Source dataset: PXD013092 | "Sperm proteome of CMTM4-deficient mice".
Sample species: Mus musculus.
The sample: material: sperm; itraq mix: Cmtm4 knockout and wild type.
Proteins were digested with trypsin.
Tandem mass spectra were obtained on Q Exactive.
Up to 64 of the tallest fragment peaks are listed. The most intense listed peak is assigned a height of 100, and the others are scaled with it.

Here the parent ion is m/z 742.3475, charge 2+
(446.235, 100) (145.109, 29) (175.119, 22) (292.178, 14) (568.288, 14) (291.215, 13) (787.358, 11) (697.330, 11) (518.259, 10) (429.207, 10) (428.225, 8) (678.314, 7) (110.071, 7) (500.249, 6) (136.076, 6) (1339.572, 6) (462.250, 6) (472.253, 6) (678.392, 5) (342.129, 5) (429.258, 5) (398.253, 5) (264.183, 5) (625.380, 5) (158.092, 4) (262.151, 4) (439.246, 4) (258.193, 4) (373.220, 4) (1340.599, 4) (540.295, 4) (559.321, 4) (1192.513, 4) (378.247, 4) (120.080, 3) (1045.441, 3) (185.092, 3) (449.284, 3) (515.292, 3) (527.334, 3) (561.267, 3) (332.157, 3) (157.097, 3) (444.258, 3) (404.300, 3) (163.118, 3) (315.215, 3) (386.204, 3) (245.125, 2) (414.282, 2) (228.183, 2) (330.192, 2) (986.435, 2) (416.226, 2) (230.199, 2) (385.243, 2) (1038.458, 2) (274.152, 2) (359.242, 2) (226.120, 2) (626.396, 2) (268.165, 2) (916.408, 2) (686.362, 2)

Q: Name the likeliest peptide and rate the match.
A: (+144.10)-FFEEPEDPSSR [0.99]

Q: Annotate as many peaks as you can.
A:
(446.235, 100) [y4] (145.109, 29) [cleaved tag] (175.119, 22) [y1] (292.178, 14) [b1] (568.288, 14) [b3] (291.215, 13) [n/a] (787.358, 11) [y7] (697.330, 11) [b4] (518.259, 10) [n/a] (429.207, 10) [y4-NH3] (428.225, 8) [y4-H2O] (678.314, 7) [n/a] (110.071, 7) [n/a] (500.249, 6) [n/a] (136.076, 6) [n/a] (1339.572, 6) [n/a] (462.250, 6) [n/a] (472.253, 6) [n/a] (678.392, 5) [n/a] (342.129, 5) [PED internal] (429.258, 5) [n/a] (398.253, 5) [n/a] (264.183, 5) [a1] (625.380, 5) [n/a] (158.092, 4) [y1-NH3] (262.151, 4) [y2] (439.246, 4) [b2] (258.193, 4) [n/a] (373.220, 4) [n/a] (1340.599, 4) [n/a] (540.295, 4) [a3] (559.321, 4) [n/a] (1192.513, 4) [y10] (378.247, 4) [n/a] (120.080, 3) [immonium F] (1045.441, 3) [y9] (185.092, 3) [PS internal] (449.284, 3) [n/a] (515.292, 3) [n/a] (527.334, 3) [n/a] (561.267, 3) [y5] (332.157, 3) [y3-NH3] (157.097, 3) [PS-CO internal] (444.258, 3) [n/a] (404.300, 3) [n/a] (163.118, 3) [n/a] (315.215, 3) [n/a] (386.204, 3) [n/a] (245.125, 2) [y2-NH3] (414.282, 2) [n/a] (228.183, 2) [n/a] (330.192, 2) [n/a] (986.435, 2) [n/a] (416.226, 2) [n/a] (230.199, 2) [n/a] (385.243, 2) [n/a] (1038.458, 2) [b7] (274.152, 2) [n/a] (359.242, 2) [n/a] (226.120, 2) [n/a] (626.396, 2) [n/a] (268.165, 2) [n/a] (916.408, 2) [y8] (686.362, 2) [n/a]

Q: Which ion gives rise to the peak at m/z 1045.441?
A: The ion y9 accounts for m/z 1045.441: the last 9 residues (EEPEDPSSR), charge 1+.